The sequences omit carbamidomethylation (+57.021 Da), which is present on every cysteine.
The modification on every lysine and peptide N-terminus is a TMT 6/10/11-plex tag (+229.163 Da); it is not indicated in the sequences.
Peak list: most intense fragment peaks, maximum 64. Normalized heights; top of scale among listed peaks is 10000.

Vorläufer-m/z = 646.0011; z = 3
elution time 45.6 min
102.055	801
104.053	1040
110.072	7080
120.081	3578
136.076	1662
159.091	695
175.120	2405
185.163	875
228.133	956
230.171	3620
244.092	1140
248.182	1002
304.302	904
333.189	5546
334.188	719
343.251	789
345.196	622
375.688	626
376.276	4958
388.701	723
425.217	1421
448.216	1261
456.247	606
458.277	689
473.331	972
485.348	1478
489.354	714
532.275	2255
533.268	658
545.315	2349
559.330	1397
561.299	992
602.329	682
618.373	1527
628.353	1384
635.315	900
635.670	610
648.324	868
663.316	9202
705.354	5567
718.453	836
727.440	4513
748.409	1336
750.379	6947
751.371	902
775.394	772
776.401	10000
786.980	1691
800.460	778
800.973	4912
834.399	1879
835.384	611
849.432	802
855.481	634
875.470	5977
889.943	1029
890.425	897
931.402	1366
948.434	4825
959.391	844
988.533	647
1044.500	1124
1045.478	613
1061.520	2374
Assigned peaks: 175.12 y1; 333.19 y3; 448.22 y4; 561.30 y5; 705.35 y7; 834.40 y8; 948.43 y9; 1061.52 y10; 532.28 b3; 663.32 b4; 776.40 b5; 875.47 b6; 931.40 y9-NH3; 1044.50 y10-NH3; 748.41 a5; 228.13 internal IN; 244.09 internal NE; 456.25 internal VINE; 102.06 E immonium; 104.05 M immonium; 230.17 cleaved tag
Likeliest peptide: NMGMIVINEGSLDGTR - 0.99
Elemental formula: C77[13C]4H139N22[15N]O27S2 | Calculated mass: 1934.9757 Da | Bonds covered: 11 of 15 | From protein: Phospholipid-transporting ATPase (Atp8a1, A6JDA0) | Species: Rattus norvegicus | Neutral mass: 1934.981 Da | Order not fixed by the main ion series: N1-G3, G10-S11, G14-T15

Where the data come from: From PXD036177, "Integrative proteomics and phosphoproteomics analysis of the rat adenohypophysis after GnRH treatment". Sample species: Rattus norvegicus. Conditions of this sample: material: adenohypophysis; multiplexed conditions: negative control and GnRH (gonadorelin) treated. Digestion enzyme: trypsin. Precursors were fragmented using HCD; instrument: Q Exactive HF.